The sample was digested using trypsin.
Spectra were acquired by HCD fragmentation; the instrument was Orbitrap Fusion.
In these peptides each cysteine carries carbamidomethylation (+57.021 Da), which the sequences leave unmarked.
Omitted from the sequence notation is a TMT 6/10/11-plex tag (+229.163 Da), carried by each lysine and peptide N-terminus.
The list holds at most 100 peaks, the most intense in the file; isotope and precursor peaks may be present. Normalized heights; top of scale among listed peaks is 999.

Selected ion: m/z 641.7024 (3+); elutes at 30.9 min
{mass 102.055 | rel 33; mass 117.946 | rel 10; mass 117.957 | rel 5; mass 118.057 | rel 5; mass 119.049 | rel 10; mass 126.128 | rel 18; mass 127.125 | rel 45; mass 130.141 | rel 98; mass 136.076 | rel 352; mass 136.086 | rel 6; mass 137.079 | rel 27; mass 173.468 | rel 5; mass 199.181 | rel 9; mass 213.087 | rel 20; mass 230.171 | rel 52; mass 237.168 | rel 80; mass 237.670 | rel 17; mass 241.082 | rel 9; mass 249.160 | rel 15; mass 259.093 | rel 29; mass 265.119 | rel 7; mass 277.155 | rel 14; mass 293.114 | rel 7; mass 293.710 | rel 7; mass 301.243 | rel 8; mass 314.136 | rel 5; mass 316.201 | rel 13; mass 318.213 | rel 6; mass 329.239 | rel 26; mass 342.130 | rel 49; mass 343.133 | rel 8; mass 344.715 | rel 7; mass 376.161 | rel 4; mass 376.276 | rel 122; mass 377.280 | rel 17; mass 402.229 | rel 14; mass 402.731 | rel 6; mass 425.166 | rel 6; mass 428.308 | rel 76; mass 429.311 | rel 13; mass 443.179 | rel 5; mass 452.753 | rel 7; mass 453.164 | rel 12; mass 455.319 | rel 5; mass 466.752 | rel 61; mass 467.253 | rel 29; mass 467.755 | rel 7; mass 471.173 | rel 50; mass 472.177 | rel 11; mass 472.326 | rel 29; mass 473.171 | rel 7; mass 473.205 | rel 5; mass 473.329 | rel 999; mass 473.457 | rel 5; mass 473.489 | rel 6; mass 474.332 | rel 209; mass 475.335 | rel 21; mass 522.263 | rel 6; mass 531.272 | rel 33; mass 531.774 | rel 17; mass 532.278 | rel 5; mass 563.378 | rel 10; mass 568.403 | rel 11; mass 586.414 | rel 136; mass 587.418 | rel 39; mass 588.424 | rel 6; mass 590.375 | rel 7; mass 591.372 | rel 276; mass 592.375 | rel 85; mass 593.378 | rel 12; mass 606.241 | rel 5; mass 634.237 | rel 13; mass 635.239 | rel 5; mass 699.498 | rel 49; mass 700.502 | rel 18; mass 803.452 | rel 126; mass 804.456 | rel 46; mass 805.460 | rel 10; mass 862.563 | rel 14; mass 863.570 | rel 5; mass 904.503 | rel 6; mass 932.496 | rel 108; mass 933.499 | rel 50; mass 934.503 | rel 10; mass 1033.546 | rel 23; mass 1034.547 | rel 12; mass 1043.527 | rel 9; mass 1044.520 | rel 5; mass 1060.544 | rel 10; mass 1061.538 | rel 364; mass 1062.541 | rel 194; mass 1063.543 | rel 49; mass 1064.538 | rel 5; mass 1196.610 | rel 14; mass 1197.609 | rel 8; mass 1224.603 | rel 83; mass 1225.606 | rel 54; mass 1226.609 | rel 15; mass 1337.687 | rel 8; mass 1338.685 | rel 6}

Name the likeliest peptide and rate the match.
VVYPDEEYLLPK
Certainty: high, 99%
Runners-up: -

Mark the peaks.
376.276 -> y1, 473.329 -> y2, 237.168 -> y2 2+, 586.414 -> y3, 293.710 -> y3 2+, 699.498 -> y4, 862.563 -> y5, 329.239 -> b1, 428.308 -> b2, 591.372 -> b3, 803.452 -> b5, 932.496 -> b6, 1061.538 -> b7, 1224.603 -> b8, 1337.687 -> b9, 455.319 -> y2-H2O, 568.403 -> y3-H2O, 1043.527 -> b7-H2O, 301.243 -> a1, 563.378 -> a3, 904.503 -> a6, 1033.546 -> a7, 1196.610 -> a8, 213.087 -> PD internal, 241.082 -> EE-H2O internal, 249.160 -> YL-CO internal, 259.093 -> EE internal, 265.119 -> EY-CO internal, 277.155 -> YL internal, 293.114 -> EY internal, 342.130 -> PDE internal, 471.173 -> PDEE internal, 634.237 -> PDEEY internal, 102.055 -> imm. E, 136.076 -> imm. Y, 230.171 -> cleaved tag, 126.128 -> reporter ion, 127.125 -> reporter ion, 130.141 -> reporter ion, 137.079 -> imm. Y M+1, 237.670 -> y2 2+ M+1, 343.133 -> PDE internal M+1, 377.280 -> y1 M+1, 429.311 -> b2 M+1, 472.177 -> PDEE internal M+1, 474.332 -> y2 M+1, 475.335 -> y2 M+2, 587.418 -> y3 M+1, 588.424 -> y3 M+2, 592.375 -> b3 M+1, 593.378 -> b3 M+2, 635.239 -> PDEEY internal M+1, 700.502 -> y4 M+1, 804.456 -> b5 M+1, 805.460 -> b5 M+2, 863.570 -> y5 M+1, 933.499 -> b6 M+1, 934.503 -> b6 M+2, 1034.547 -> a7 M+1, 1062.541 -> b7 M+1, 1063.543 -> b7 M+2, 1064.538 -> b7 M+3, 1197.609 -> a8 M+1, 1225.606 -> b8 M+1, 1226.609 -> b8 M+2, 1338.685 -> b9 M+1

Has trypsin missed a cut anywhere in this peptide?
Zero missed sites.